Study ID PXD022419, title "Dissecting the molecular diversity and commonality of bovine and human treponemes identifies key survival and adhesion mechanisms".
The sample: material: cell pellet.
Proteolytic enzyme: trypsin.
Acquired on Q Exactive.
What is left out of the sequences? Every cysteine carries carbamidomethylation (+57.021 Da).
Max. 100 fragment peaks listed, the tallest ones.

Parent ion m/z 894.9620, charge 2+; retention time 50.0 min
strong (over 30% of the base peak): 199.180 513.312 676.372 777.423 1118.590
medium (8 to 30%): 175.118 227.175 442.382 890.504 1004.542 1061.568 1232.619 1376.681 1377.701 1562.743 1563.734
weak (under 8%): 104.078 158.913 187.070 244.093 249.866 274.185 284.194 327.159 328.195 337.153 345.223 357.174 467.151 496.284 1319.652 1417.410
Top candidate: ILGEGSNGGNITYPAAVR - 99%
Elemental formula: C77H125N23O26
Calculated mass: 1787.9166 Da
Precursor error: -4.0 ppm
Intensity explained: 88%
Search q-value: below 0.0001
Order taken from the database: P14-A15
Matched peaks:
175.118	y1+
187.070	int. GE
199.180	a2+
227.175	b2+
244.093	int. GEG
274.185	y2+
284.194	b3+
328.195	y3-NH3+
345.223	y3+
357.174	int. LGEG
496.284	y5-NH3+
513.312	y5+
676.372	y6+
777.423	y7+
890.504	y8+
1004.542	y9+
1061.568	y10+
1118.590	y11+
1232.619	y12+
1319.652	y13+
1376.681	y14+
1562.743	y16+
1563.734	y16+ 13C